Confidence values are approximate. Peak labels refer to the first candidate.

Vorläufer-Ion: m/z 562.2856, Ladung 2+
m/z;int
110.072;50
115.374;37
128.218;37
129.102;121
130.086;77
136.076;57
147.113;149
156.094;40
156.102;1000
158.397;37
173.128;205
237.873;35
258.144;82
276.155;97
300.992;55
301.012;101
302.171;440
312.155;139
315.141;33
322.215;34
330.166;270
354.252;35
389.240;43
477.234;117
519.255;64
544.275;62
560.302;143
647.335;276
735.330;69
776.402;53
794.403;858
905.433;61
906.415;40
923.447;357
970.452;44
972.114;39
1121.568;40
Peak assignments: 147.11 is y1, 276.16 is y2, 389.24 is y3, 560.30 is y5, 647.34 is y6, 794.40 is y7, 923.45 is y8, 330.17 is b2, 477.23 is b3, 735.33 is b6, 129.10 is y1-H2O, 130.09 is y1-NH3, 258.14 is y2-H2O, 905.43 is y8-H2O, 906.42 is y8-NH3, 312.16 is b2-H2O, 173.13 is a1, 302.17 is a2
First choice: K[+72.0211]EFSGNIEK (confidence 90%)
Intensity explained: 66%; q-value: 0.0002; Precursor neutral mass: 1122.557 Da; Residues whose order the peaks leave open: G5-N6

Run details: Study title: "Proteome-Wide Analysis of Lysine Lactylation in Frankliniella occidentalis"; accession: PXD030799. Biological source: Frankliniella sp. BIOUG14947-G11. Survey of lysine lactylation across the proteome of the western flower thrips, a vector of plant viruses. Whole thrips proteins were digested and lactylated peptides were enriched with an anti-lactyllysine antibody; there are no experimental groups. Experimental condition: material: whole insect; extract: anti-lactyllysine immunoaffinity enrichment. Cleaved with trypsin. Note that the data were acquired on Q Exactive HF with HCD fragmentation.